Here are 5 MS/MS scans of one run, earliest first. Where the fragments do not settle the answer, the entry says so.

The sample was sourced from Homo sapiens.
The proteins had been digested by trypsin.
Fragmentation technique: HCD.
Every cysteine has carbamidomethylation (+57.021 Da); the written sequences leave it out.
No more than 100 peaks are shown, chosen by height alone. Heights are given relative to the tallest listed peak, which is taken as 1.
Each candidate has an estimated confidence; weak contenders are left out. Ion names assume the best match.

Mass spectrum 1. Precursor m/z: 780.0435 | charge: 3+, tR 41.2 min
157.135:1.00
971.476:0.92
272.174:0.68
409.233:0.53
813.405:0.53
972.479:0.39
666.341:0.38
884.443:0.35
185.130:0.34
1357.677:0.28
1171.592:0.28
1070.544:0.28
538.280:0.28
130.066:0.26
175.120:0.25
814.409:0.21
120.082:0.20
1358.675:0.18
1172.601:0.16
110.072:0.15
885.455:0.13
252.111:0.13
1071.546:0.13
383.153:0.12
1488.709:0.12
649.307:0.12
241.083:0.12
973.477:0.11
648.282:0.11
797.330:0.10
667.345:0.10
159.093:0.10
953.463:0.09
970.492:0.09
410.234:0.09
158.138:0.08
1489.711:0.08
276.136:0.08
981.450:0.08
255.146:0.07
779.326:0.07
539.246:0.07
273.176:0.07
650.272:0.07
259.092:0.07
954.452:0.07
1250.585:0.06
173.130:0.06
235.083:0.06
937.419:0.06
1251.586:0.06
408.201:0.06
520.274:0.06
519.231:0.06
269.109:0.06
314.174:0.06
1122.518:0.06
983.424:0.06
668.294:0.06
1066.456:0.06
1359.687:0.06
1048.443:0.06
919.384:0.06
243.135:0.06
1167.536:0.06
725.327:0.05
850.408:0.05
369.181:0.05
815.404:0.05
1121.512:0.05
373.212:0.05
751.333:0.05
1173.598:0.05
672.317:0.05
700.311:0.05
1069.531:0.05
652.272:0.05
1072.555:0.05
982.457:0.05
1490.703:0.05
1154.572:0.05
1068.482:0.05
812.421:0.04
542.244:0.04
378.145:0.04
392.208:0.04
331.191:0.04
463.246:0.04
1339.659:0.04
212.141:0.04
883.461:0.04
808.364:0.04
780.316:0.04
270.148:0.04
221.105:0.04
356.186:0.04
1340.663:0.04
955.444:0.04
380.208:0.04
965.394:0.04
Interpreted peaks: 175.120 (y1 +R); 272.174 (y2 +P); 409.233 (y3 +H); 538.280 (y4 +Q[Deamidated]); 666.341 (y5 +Q); 813.405 (y6 +F); 884.443 (y7 +A); 971.476 (y8 +S); 1070.544 (y9 +V); 1171.592 (y10 +T); 1357.677 (y11 +W); 1488.709 (y12 +M); 185.130 (b2 +AI); 314.174 (b3 +E); 850.408 (b8); 981.450 (b9 +M); 1167.536 (b10 +W); 255.146 (y2-NH3); 392.208 (y3-NH3); 649.307 (y5-NH3); 953.463 (y8-H2O); 954.452 (y8-NH3); 1154.572 (y10-NH3); 1339.659 (y11-H2O); 157.135 (a2); 241.083 (int EE-H2O); 243.135 (int IE); 252.111 (int NH); 259.092 (int EE); 269.109 (int HM); 276.136 (int FQ); 383.153 (int NHM); 408.201 (int GVNH); 110.072 (Imm-H); 120.082 (Imm-F); 159.093 (Imm-W); 158.138 (a2 13C); 273.176 (y2 13C); 410.234 (y3 13C); 667.345 (y5 13C); 814.409 (y6 13C); 972.479 (y8 13C); 973.477 (y8 13C2); 982.457 (b9 13C); 1071.546 (y9 13C); 1072.555 (y9 13C2); 1172.601 (y10 13C); 1173.598 (y10 13C2); 1340.663 (y11-H2O 13C); 1358.675 (y11 13C); 1359.687 (y11 13C2); 1489.711 (y12 13C); 1490.703 (y12 13C2)
Possible peptides:
  AIEEGVNHMWTVSAFQQ[Deamidated]HPR (98%)
Cleavages seen: 14 of 19
Order not fixed by the main ion series: A1-I2, E4-H8

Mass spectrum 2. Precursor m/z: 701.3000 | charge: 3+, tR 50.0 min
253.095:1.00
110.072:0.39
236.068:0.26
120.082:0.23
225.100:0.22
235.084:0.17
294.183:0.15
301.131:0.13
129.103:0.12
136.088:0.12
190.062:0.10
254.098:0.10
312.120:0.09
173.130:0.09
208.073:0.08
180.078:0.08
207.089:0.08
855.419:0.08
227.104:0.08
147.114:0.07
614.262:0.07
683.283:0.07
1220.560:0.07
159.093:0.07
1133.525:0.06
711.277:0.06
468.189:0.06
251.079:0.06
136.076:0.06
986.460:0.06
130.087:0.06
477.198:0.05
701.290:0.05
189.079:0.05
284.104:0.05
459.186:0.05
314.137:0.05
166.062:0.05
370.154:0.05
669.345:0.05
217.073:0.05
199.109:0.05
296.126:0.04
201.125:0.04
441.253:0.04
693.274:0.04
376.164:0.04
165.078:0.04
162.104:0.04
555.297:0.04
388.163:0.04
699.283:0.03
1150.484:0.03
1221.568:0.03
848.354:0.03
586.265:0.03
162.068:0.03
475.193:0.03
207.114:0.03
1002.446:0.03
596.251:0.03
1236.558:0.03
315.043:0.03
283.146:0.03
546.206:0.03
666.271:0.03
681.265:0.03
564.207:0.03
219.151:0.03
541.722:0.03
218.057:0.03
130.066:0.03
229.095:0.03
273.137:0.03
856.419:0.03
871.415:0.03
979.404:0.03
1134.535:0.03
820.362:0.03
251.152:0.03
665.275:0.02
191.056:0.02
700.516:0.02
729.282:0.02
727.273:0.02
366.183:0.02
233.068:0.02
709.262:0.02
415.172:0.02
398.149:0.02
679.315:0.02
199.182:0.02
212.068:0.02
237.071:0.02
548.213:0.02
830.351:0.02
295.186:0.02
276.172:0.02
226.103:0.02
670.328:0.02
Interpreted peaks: 147.114 (y1 +K); 294.183 (y2 +F); 441.253 (y3 +F); 555.297 (y4 +N); 669.345 (y5 +N); 855.419 (y6 +W); 986.460 (y7 +M); 1236.558 (y9 +SY); 253.095 (b2 +N[Deamidated]H); 729.282 (b6); 477.198 (b8++ +HS); 129.103 (y1-H2O); 130.087 (y1-NH3); 276.172 (y2-H2O); 235.084 (b2-H2O); 236.068 (b2-NH3); 548.213 (b5-H2O); 711.277 (b6-H2O); 468.189 (b8-H2O++); 225.100 (a2); 701.290 (a6); 199.109 (int PE-CO); 227.104 (int PE); 229.095 (int NN); 273.137 (int YH-CO); 296.126 (int PES-H2O); 301.131 (int YH); 314.137 (int PES); 370.154 (int SYH-H2O); 376.164 (int NNF); 388.163 (int SYH); 415.172 (int WNN); 475.193 (int SYHS); 614.262 (int PESYH); 110.072 (Imm-H); 120.082 (Imm-F); 136.076 (Imm-Y); 159.093 (Imm-W); 226.103 (a2 13C); 237.071 (b2-NH3 13C); 254.098 (b2 13C); 295.186 (y2 13C); 856.419 (y6 13C)
Possible peptides:
  N[Deamidated]HPESYHSYMWNNFFK (70%)
  DHPESYHSFM[Oxidation]WNNFFK (20%)
More than one peptide fits the precursor and some of the fragments.

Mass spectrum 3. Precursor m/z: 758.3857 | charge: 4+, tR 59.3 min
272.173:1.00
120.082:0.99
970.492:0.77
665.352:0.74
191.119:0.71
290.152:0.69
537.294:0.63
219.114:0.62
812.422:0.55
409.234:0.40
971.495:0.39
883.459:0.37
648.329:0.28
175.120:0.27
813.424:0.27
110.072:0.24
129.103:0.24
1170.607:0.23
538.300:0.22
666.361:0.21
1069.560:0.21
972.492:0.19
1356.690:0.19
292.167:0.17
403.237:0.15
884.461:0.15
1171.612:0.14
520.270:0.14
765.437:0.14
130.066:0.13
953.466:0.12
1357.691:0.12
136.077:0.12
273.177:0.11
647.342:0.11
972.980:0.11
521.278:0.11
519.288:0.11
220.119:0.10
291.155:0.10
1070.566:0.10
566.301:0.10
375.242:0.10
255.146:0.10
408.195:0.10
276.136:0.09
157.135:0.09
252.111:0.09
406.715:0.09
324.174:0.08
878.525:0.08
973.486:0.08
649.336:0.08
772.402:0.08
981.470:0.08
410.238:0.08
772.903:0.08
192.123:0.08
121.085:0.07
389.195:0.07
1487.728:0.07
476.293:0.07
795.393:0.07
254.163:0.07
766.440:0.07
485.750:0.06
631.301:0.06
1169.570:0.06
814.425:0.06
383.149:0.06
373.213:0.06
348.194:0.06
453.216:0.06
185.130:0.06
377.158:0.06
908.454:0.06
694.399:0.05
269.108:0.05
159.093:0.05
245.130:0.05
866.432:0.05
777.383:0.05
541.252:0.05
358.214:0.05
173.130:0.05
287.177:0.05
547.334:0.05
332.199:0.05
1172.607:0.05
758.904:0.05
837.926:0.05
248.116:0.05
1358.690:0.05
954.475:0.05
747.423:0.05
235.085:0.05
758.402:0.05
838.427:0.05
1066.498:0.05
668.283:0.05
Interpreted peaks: 175.120 (y1 +R); 272.173 (y2 +P); 409.234 (y3 +H); 537.294 (y4 +Q); 665.352 (y5 +Q); 812.422 (y6 +F); 406.715 (y6++); 883.459 (y7 +A); 970.492 (y8 +S); 485.750 (y8++); 1069.560 (y9 +V); 1170.607 (y10 +T); 1356.690 (y11 +W); 1487.728 (y12 +M); 219.114 (b2 +AF); 290.152 (b3 +A); 403.237 (b4 +L); 566.301 (b5 +Y); 694.399 (b6 +K); 765.437 (b7 +A); 878.525 (b8 +I); 772.402 (b14++); 837.926 (b15++ +M); 254.163 (y2-H2O); 255.146 (y2-NH3); 520.270 (y4-NH3); 648.329 (y5-NH3); 795.393 (y6-NH3); 866.432 (y7-NH3); 953.466 (y8-NH3); 747.423 (b7-H2O); 972.980 (b17-NH3++); 191.119 (a2); 375.242 (a4); 157.135 (int AL-CO); 185.130 (int AL); 252.111 (int NH); 269.108 (int HM); 276.136 (int FQ); 292.167 (int YK); 332.199 (int FAL); 348.194 (int ALY); 383.149 (int NHM); 476.293 (int ALYK); 541.252 (int FQQH); 110.072 (Imm-H); 120.082 (Imm-F); 136.077 (Imm-Y); 159.093 (Imm-W); 121.085 (Imm-F 13C); 192.123 (a2 13C); 220.119 (b2 13C); 273.177 (y2 13C); 291.155 (b3 13C); 410.238 (y3 13C); 538.300 (y4 13C); 649.336 (y5-NH3 13C); 666.361 (y5 13C); 766.440 (b7 13C); 772.903 (b14++ 13C); 813.424 (y6 13C); 814.425 (y6 13C2); 838.427 (b15++ 13C); 884.461 (y7 13C); 954.475 (y8-NH3 13C); 971.495 (y8 13C); 972.492 (y8 13C2); 973.486 (b17-NH3++ 13C); 1070.566 (y9 13C); 1171.612 (y10 13C); 1172.607 (y10 13C2); 1357.691 (y11 13C); 1358.690 (y11 13C2)
Possible peptides:
  AFALYKAIEEGVNHMWTVSAFQQHPR (99%)
Cleavages seen: 19 of 25
Order not fixed by the main ion series: A1-F2, E9-H14

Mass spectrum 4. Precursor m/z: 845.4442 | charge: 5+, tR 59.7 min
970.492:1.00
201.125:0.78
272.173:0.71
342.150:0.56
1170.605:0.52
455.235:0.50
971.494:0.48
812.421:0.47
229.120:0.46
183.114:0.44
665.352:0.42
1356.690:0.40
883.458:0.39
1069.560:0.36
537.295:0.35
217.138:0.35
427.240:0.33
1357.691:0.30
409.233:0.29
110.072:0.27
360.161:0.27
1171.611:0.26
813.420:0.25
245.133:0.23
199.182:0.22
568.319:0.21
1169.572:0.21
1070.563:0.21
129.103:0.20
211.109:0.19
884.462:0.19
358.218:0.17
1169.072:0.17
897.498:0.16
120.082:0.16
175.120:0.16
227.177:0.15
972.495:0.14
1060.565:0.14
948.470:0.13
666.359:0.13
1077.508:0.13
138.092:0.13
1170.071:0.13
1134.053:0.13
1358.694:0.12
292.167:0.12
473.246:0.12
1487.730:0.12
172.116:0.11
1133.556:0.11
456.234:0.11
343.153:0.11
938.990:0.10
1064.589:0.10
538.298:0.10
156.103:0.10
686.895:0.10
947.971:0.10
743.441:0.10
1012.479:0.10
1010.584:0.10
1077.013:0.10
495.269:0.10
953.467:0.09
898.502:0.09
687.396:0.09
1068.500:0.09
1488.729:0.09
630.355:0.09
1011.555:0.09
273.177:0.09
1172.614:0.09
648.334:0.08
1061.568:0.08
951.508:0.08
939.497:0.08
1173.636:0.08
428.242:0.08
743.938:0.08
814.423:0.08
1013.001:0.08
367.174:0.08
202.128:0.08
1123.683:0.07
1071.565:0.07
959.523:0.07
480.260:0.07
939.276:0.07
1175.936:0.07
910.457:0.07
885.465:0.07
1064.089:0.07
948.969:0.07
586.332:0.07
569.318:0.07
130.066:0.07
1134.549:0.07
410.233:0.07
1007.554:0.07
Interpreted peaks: 175.120 (y1 +R); 272.173 (y2 +P); 409.233 (y3 +H); 537.295 (y4 +Q); 665.352 (y5 +Q); 812.421 (y6 +F); 883.458 (y7 +A); 970.492 (y8 +S); 1069.560 (y9 +V); 1170.605 (y10 +T); 1356.690 (y11 +W); 1487.730 (y12 +M); 947.971 (y16++); 1012.479 (y17++ +E); 1077.013 (y18++ +E); 1133.556 (y19++ +I); 1169.072 (y20++ +A); 229.120 (b2 +EV); 360.161 (b3 +M); 473.246 (b4 +I); 586.332 (b5 +L); 953.467 (y8-NH3); 910.457 (y15-H2O++); 1068.500 (y18-NH3++); 211.109 (b2-H2O); 342.150 (b3-H2O); 455.235 (b4-H2O); 568.319 (b5-H2O); 201.125 (a2); 199.182 (int IL-CO); 217.138 (int MI-CO); 227.177 (int IL); 245.133 (int MI); 292.167 (int YK); 358.218 (int MIL); 367.174 (int TGAH); 110.072 (Imm-H); 120.082 (Imm-F); 202.128 (a2 13C); 273.177 (y2 13C); 343.153 (b3-H2O 13C); 410.233 (y3 13C); 456.234 (b4-H2O 13C); 538.298 (y4 13C); 569.318 (b5-H2O 13C); 666.359 (y5 13C); 813.420 (y6 13C); 814.423 (y6 13C2); 884.462 (y7 13C); 885.465 (y7 13C2); 948.470 (y16++ 13C); 948.969 (y16++ 13C2); 971.494 (y8 13C); 972.495 (y8 13C2); 1070.563 (y9 13C); 1071.565 (y9 13C2); 1077.508 (y18++ 13C); 1134.053 (y19++ 13C); 1134.549 (y19++ 13C2); 1169.572 (y20++ 13C); 1170.071 (y20++ 13C2); 1171.611 (y10 13C); 1172.614 (y10 13C2); 1357.691 (y11 13C); 1358.694 (y11 13C2); 1488.729 (y12 13C)
Possible peptides:
  EVMILITGAHKAFALYKAIEEGVNHMWTVSAFQQHPR (99%)
Cleavages seen: 21 of 36
Order not fixed by the main ion series: E1-V2, I6-K17, G22-H25

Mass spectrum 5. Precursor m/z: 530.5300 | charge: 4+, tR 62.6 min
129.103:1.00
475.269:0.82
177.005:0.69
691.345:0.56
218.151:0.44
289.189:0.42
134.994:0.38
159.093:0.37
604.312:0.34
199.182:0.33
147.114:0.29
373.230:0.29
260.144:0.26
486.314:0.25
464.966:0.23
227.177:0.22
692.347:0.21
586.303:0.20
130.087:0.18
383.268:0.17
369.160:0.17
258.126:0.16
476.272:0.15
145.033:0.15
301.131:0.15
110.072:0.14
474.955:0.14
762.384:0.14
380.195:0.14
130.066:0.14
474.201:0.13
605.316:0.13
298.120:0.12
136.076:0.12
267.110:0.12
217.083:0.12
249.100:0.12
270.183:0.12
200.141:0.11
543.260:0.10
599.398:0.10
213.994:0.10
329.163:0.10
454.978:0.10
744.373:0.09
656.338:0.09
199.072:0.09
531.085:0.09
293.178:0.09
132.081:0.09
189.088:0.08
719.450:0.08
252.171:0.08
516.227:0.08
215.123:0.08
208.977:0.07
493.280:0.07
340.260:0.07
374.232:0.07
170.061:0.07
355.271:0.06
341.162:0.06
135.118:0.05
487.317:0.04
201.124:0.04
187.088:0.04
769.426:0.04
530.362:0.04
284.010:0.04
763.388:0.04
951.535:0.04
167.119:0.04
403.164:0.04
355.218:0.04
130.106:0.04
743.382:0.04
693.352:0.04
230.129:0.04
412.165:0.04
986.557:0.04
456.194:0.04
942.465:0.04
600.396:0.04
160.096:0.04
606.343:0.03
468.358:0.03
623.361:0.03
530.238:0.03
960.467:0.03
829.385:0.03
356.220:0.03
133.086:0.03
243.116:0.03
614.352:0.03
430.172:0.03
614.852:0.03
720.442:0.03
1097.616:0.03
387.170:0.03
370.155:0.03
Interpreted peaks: 147.114 (y1 +K); 218.151 (y2 +A); 289.189 (y3 +A); 475.269 (y4 +W); 604.312 (y5 +E); 691.345 (y6 +S); 762.384 (y7 +A); 260.144 (b2 +MK); 373.230 (b3 +L); 486.314 (b4 +I); 599.398 (b5 +I); 129.103 (y1-H2O); 130.087 (y1-NH3); 200.141 (y2-H2O); 201.124 (y2-NH3); 586.303 (y5-H2O); 744.373 (y7-H2O); 243.116 (b2-NH3); 355.218 (b3-H2O); 189.088 (int SQ[Deamidated]-CO); 199.072 (int SQ[Deamidated]-H2O); 199.182 (int LI-CO); 217.083 (int SQ[Deamidated]); 227.177 (int LI); 230.129 (int WA-CO); 249.100 (int EH-H2O); 258.126 (int WA); 267.110 (int EH); 301.131 (int HY); 329.163 (int WAA); 340.260 (int LII); 355.271 (int KLI); 356.220 (int ILE); 369.160 (int EWA-H2O); 380.195 (int LEH); 387.170 (int EWA); 403.164 (int SEW); 412.165 (int EHY-H2O); 430.172 (int EHY); 468.358 (int KLII); 474.201 (int ASEW); 493.280 (int ILEH); 543.260 (int LEHY); 110.072 (Imm-H); 136.076 (Imm-Y); 159.093 (Imm-W); 130.106 (y1-H2O 13C); 160.096 (Imm-W 13C); 374.232 (b3 13C); 476.272 (y4 13C); 487.317 (b4 13C); 605.316 (y5 13C); 692.347 (y6 13C); 693.352 (y6 13C2); 763.388 (y7 13C)
Possible peptides:
  MKLIILEHYSQ[Deamidated]ASEWAAK (95%)
Cleavages seen: 11 of 17
Order not fixed by the main ion series: M1-K2, L6-Q11